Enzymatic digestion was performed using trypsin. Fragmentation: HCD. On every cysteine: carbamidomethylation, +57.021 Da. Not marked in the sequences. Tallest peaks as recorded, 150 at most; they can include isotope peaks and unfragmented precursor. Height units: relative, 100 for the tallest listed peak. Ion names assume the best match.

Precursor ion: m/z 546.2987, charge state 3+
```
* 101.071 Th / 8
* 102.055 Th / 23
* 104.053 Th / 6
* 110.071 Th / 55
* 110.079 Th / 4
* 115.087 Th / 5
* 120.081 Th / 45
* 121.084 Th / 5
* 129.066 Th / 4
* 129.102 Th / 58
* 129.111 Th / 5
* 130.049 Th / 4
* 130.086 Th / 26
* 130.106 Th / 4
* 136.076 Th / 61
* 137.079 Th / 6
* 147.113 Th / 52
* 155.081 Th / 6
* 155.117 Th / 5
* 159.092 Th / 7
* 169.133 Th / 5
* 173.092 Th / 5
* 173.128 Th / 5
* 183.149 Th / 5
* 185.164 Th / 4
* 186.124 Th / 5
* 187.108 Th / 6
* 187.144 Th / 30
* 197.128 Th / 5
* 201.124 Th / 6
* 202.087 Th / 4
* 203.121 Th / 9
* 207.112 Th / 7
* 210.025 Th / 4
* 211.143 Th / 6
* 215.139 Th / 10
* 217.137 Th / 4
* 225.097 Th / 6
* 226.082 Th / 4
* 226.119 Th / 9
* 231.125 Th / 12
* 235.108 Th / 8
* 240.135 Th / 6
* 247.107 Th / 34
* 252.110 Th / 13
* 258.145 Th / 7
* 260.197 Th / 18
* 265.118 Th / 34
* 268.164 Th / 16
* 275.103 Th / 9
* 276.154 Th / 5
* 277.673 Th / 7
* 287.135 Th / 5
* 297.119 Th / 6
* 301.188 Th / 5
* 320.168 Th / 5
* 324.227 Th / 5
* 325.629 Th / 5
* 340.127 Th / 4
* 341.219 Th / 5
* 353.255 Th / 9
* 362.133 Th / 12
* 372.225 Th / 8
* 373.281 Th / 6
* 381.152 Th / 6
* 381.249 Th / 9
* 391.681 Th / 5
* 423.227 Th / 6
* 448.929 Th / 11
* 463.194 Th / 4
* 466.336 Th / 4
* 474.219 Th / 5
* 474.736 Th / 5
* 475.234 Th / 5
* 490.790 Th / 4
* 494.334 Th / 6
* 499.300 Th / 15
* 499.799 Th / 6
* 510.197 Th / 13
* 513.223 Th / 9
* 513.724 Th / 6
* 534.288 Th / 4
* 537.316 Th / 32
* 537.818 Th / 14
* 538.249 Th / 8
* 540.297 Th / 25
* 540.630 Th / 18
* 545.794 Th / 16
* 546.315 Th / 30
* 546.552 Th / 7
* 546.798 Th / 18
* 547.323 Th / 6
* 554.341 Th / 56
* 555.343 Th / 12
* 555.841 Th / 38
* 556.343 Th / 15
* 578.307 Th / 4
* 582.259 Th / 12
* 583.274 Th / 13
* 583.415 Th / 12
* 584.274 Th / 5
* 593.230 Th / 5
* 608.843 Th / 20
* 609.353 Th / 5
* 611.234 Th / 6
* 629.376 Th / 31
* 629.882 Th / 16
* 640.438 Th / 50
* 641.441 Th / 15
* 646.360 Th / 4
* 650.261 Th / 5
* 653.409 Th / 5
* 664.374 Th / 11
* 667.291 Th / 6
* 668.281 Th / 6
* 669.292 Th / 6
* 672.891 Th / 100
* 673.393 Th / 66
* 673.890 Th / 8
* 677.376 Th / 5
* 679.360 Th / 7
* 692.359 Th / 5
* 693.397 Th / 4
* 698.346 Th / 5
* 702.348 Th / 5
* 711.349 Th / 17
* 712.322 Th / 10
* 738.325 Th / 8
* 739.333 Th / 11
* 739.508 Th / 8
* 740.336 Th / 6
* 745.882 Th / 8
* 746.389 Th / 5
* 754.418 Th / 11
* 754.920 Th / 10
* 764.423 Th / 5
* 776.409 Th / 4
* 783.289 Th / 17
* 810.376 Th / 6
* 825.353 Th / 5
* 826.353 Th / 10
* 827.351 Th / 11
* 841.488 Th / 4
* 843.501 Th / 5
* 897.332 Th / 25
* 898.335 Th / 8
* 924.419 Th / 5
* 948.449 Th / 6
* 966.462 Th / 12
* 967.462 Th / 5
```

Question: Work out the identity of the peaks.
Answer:
y1 +K 147.113
y3 +GP 301.188
y5 +PR 554.341
y5²⁺ 277.673
y6 +V 653.409
y8 +TS 841.488
y9²⁺ +R 499.300
y10²⁺ +L 555.841
y11²⁺ +F 629.376
y12²⁺ +S 672.891
y12³⁺ 448.929
y13²⁺ +Y 754.418
y1-H2O 129.102
y1-NH3 130.086
y5-NH3 537.316
y9-NH3²⁺ 490.790
y12-NH3²⁺ 664.374
b2-H2O 275.103
b3-H2O 362.133
b8-H2O 966.462
a1 102.055
a2 265.118
parent-H2O³⁺ 540.297
internal GP 155.081
internal VP-CO 169.133
internal SV 187.108
internal VP 197.128
internal SF-CO 207.112
internal SF 235.108
imm F 120.081
imm Y 136.076
imm F isotope 121.084
imm Y isotope 137.079
y9²⁺ isotope 499.799
parent-H2O³⁺ isotope 540.630
y5 isotope 555.343
y10²⁺ isotope 556.343
y11²⁺ isotope 629.882
y12²⁺ isotope 673.393
y12²⁺ 2nd isotope 673.890
y13²⁺ isotope 754.920
b8-H2O isotope 967.462

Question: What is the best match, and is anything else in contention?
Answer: EYSFLRTSVPRGPK
Estimated probability: 0.99
Further peaks fit a co-eluting peptide: HNEETGDNVGPLIIK, charge 3, m/z 545.95; its peaks: b2 252.110, y2 260.197, y3 373.281, b3 381.152, b4 510.197, y5 583.415, y6 640.438, y7 739.508, b7 783.289, b8 897.332